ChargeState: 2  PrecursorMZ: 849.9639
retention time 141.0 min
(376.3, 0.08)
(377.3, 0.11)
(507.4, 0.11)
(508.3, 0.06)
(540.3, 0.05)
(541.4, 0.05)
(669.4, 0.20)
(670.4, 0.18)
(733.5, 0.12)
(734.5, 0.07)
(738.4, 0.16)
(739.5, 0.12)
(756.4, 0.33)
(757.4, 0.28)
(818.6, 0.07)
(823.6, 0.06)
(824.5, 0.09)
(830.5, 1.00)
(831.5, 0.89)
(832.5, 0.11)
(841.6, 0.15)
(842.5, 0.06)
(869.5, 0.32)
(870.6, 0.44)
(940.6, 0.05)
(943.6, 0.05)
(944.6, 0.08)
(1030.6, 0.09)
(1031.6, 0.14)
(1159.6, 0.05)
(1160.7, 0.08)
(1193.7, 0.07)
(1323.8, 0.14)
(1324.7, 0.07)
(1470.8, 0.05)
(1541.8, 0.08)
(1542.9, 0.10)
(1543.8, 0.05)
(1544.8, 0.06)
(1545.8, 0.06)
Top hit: [TMT6plex]-FYESLPPEMK[TMT6plex] - secure, 99%
Modifications: a TMT 6/10/11-plex tag on the N-terminus and a TMT 6/10/11-plex tag on K10; Calculated mass: 1697.9104 Da; Protein: Inositol hexakisphosphate kinase 1 (IP6K1, Q92551); Position in protein: 58-67; Observed mass: 1697.913 Da
Ions assigned: y1 at 376.3 | b1 at 377.3 | y2 at 507.4 | b2 at 540.3 | b3 at 669.4 | y4 at 733.5 | y4 M+1 at 734.5 | b4-H2O at 738.4 | b4 at 756.4 | y5 at 830.5 | b5 at 869.5 | y6 at 943.6 | y7 at 1030.6 | y8 at 1159.6 | b9 at 1323.8 | b9 M+1 at 1324.7

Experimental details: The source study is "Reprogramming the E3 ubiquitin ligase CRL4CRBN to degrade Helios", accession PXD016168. organism=Homo sapiens. Experimental condition: run type: fraction series; strain: Jurkat; material: cells; health: T-cell acute lymphoblastic leukemia cell line; time: 4 hours; tmt channels: vehicle (DMSO) x3, ALV1 1 µM, ALV2 1 µM; fraction: 24. Cleaved with trypsin. Peptides were fragmented with CID and the spectra were recorded on Orbitrap Fusion Lumos. Fragment masses are of low resolution, good to about 0.5 m/z.